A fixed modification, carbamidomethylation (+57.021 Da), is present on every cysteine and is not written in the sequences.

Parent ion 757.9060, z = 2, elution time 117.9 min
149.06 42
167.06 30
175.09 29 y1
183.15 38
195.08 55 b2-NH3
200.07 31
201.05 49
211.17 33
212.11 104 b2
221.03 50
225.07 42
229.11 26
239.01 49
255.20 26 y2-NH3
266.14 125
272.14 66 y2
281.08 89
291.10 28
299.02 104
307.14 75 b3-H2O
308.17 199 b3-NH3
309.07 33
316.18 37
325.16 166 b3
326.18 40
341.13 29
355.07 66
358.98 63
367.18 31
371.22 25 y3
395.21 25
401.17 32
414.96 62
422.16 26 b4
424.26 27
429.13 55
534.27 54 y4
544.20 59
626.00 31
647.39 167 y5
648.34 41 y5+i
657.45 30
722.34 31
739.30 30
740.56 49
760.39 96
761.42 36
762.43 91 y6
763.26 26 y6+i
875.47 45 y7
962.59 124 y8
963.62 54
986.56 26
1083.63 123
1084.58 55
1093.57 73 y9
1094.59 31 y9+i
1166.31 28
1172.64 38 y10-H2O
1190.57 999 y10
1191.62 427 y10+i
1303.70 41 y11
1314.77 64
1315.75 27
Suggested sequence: NPLPMSLDIYVPR [0.99]
Formula: C69H111N17O19S; Backbone bonds with an ion: 11 of 12; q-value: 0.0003

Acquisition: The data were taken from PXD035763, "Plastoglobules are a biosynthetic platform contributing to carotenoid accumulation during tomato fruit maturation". The origin of the sample is Solanum lycopersicum. Recorded for this sample: strain: Micro-Tom; material: fruit plastoglobules. Cleaved with trypsin. The peptides were measured on Orbitrap Exploris 480. The fragment scans are low resolution (about ±0.5 m/z).